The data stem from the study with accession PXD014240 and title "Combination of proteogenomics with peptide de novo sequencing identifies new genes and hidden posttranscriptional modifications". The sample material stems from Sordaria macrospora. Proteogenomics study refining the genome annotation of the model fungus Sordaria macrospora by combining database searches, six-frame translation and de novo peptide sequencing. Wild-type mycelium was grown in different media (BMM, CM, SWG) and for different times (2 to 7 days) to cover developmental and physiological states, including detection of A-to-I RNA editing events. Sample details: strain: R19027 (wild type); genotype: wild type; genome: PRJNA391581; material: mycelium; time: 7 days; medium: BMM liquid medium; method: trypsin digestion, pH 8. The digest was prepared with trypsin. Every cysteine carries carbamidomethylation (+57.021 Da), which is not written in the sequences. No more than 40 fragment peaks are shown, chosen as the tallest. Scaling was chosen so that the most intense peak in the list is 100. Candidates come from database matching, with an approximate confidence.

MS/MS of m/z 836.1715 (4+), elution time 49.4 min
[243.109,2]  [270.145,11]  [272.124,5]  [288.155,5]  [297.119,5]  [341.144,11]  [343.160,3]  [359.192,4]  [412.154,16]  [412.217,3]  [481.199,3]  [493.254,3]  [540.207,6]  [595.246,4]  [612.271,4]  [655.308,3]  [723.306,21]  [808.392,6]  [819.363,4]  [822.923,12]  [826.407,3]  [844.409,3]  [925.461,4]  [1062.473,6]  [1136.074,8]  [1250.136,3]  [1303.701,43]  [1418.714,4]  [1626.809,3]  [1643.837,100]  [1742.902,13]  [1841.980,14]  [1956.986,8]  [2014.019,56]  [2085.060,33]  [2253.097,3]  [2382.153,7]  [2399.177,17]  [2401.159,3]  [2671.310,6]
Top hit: TSVAANGAATVEGQAGDVVPQDPEKQKEELFR - 0.90
Modifications: none
Chemical formula: C142H229N41O52
Theoretical neutral mass: 3340.6535 Da
Mass error: +1.0 ppm
Share of listed intensity explained: 76%
Cleavages seen: 12 of 31
Protein match: Thioredoxin domain-containing protein (SMACR_08463, A0A8S8ZHC2)
Location: 125-156
Taxon: Sordaria macrospora
Measured neutral mass: 3340.657 Da
Stretches of unproven order: T1-V3, A5-T10, E12-Q14, P20-Q21, P23-R32
Annotation: 243.109: internal ANG, 270.145: b3-18, 272.124: internal GDV, 288.155: b3, 341.144: internal PQD, 343.160: internal AGDV, 359.192: b4, 412.217: b5-18, 655.308: b8-17, 826.407: b10-18, 844.409: b10, 1303.701: y10, 1418.714: y11, 1626.809: y13-17, 1643.837: y13, 1742.902: y14, 1841.980: y15, 1956.986: y16, 2014.019: y17, 2085.060: y18, 2253.097: y20-17, 2382.153: y21-17, 2399.177: y21